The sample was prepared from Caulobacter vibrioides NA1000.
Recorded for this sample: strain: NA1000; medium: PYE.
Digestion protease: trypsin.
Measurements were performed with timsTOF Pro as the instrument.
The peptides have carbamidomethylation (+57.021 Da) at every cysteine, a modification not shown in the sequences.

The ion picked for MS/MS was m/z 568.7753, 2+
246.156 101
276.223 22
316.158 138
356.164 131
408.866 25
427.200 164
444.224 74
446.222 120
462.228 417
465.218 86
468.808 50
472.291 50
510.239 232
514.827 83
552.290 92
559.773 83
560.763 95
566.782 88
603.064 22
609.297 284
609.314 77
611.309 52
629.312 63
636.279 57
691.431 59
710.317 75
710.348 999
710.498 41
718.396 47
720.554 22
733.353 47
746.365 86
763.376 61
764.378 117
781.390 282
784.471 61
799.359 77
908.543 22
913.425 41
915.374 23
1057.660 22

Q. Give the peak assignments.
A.
m/z 246.156: y2 +AR
m/z 462.228: y4 +ES
m/z 609.297: y5 +F
m/z 710.348: y6 +T
m/z 781.390: y7 +A
m/z 356.164: b3 +(pyro)-QLM
m/z 427.200: b4 +A
m/z 316.158: y3-NH3
m/z 444.224: y4-H2O
m/z 763.376: y7-H2O
m/z 510.239: b5-H2O
m/z 559.773: precursor-H2O++

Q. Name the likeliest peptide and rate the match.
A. {"(pyro)-QLMATFESAR": 0.99}

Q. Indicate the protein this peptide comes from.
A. Acyl-CoA dehydrogenase (CCNA_03184, A0A0H3CAZ0), residues 416 to 425.

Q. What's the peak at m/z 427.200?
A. The ion b4 accounts for m/z 427.200: the first 4 residues (QLMA), charge 1+.